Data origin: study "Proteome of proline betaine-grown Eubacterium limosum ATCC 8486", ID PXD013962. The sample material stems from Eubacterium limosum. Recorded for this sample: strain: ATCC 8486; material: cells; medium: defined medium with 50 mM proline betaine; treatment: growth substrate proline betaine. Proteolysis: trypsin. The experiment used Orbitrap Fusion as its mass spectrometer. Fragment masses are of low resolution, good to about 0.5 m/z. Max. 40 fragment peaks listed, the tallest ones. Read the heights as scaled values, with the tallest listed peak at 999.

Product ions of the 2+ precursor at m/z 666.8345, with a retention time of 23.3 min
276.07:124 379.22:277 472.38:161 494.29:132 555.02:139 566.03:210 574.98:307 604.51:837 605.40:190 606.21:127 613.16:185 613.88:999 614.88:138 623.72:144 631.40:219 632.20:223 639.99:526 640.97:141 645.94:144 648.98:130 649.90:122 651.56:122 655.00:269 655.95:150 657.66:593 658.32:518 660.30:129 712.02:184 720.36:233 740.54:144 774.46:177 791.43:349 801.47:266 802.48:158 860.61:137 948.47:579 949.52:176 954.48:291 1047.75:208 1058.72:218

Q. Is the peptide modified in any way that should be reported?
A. None to report.

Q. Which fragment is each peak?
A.
ion	m/z
y3 +TMK	379.22
y4 +D	494.29
y7 +HAV	801.47
y8 +F	948.47
y10²⁺ +TV	574.98
b9	954.48
precursor-H2O²⁺	657.66
y7 13C	802.48
y8 13C	949.52

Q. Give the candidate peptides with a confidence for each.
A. SPTVFHAVDTMK
Probability: 99%
Not ruled out: none

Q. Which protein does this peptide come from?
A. M18 family aminopeptidase (PTZ04_05035, A0ABT5UL42), residues 16 to 27; it is shared, with other genes numbering 2.